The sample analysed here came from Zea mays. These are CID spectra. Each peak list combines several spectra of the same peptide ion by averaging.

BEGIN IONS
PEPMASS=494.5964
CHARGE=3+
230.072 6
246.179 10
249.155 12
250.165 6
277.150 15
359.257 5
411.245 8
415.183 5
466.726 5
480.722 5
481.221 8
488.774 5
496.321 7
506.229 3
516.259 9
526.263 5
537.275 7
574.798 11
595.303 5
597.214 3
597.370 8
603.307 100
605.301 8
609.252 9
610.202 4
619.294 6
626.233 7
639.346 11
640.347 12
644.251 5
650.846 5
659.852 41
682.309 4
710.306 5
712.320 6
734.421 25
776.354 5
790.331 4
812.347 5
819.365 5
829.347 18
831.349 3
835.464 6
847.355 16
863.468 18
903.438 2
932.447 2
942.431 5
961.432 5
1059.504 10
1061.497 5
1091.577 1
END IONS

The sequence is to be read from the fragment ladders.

Precursor (3+) at m/z 494.5964: neutral mass 1480.767 Da.

y series, C-terminal residue first, counted from water plus a proton (19.018):
y2 246.179: +227.161 = tentatively K + V, order unknown
y3 359.257: +113.078 = L/I
y4 496.321: +137.064 = H
y5 597.370: +101.049 = T
y6 734.421: +137.051 = H
y7 863.468: +129.047 = E
y9 1091.577: +228.109 = tentatively D + L/I, or E + V, or M + P, order unknown
MH+ exceeds the last y ion by 390.20, corresponding to a gap of unknown composition

b ladder as read from the N-terminus, with a proton (1.007) as the base:
b2 277.150: +276.143 = tentatively L/I + Y, order unknown
b ion 506.229: +229.079 = tentatively D + N, order unknown
b ion 619.294: +113.065 = L/I

The complement of y 1091.577 lies 114.05 from b 277.150: tentatively N, or G + G
The complement of y 1091.577 lies 115.02 from b 506.229: D

From these steps alone: <276.143><114.05>DLEHTHL<227.161>. L = Leu or Ile.

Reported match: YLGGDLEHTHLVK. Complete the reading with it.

276.143: YL, 276.147 by calculation
114.05: GG, 114.043 by calculation
227.161: VK, 227.163 by calculation
Calculated mass 1480.767 Da; observed 1480.767 Da.

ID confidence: firm
Fragment matches: [(246.18, "y_2"), (359.26, "y_3"), (496.32, "y_4"), (597.37, "y_5"), (734.42, "y_6"), (863.47, "y_7"), (488.77, "y_8^2"), (1091.58, "y_9"), (574.80, "y_10^2"), (603.31, "y_11^2"), (659.85, "y_12^2"), (277.15, "b_2"), (506.23, "b_5"), (619.29, "b_6"), (537.28, "y_9-H2O^2"), (650.85, "y_12-H2O^2"), (249.16, "a_2"), (230.07, "internal-GGD"), (415.18, "internal-GDLE")]